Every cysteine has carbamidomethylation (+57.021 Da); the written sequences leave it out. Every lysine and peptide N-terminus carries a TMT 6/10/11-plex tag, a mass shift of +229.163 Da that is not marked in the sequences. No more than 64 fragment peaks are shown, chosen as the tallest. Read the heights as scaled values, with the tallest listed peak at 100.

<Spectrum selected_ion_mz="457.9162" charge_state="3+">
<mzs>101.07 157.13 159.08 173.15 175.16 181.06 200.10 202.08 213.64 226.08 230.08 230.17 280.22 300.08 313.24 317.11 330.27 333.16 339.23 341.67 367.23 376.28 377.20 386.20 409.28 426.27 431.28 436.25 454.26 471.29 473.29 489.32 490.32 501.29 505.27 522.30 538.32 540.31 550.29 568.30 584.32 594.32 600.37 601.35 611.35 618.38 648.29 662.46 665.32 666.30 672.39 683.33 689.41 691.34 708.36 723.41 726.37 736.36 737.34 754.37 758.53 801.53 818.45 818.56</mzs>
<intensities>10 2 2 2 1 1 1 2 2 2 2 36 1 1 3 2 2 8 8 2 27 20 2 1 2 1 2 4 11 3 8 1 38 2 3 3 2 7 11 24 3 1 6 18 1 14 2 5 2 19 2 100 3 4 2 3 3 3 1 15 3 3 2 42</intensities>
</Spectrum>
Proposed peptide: HSNDAQNK
ID confidence: 0.99
Competing matches: none found
PTMs: only the fixed ones; Formula: C51[13C]8H96N16[15N]2O19; Calculated monoisotopic mass: 1370.7308 Da; Precursor error: -2.9 ppm; Bonds covered: 7 of 7; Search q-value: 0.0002; Observed mass: 1370.727 Da; Stretches of unproven order: none
Fragment assignments: {"101.07": "Imm-Q", "200.10": "AQ internal", "202.08": "SN internal", "230.08": "ND internal", "230.17": "tag ion", "317.11": "SND internal", "333.16": "b4-H2O++", "339.23": "a1", "367.23": "b1", "376.28": "y1", "426.27": "a2", "436.25": "b2-H2O", "454.26": "b2", "473.29": "y2-NH3", "490.32": "y2", "540.31": "a3", "550.29": "b3-H2O", "568.30": "b3", "600.37": "y3-H2O", "601.35": "y3-NH3", "618.38": "y3", "665.32": "b4-H2O", "666.30": "b4-NH3", "672.39": "y4-NH3", "683.33": "b4", "689.41": "y4", "726.37": "a5", "736.36": "b5-H2O", "737.34": "b5-NH3", "754.37": "b5"}

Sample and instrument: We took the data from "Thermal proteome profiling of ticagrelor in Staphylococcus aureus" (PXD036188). Organism of origin: Staphylococcus aureus. Two-dimensional thermal proteome profiling (temperature and ticagrelor concentration) was used to find proteins whose stability or abundance changes when Staphylococcus aureus lysate or live cells are exposed to the antiplatelet drug ticagrelor. This was part of a study of drug combinations in Gram-positive bacteria, where ticagrelor synergised with cationic antibiotics. The sample: tmt mix: ticagrelor doses and temperatures (2D thermal proteome profiling). For digestion, trypsin was used. Mass spectrometer used: Q Exactive.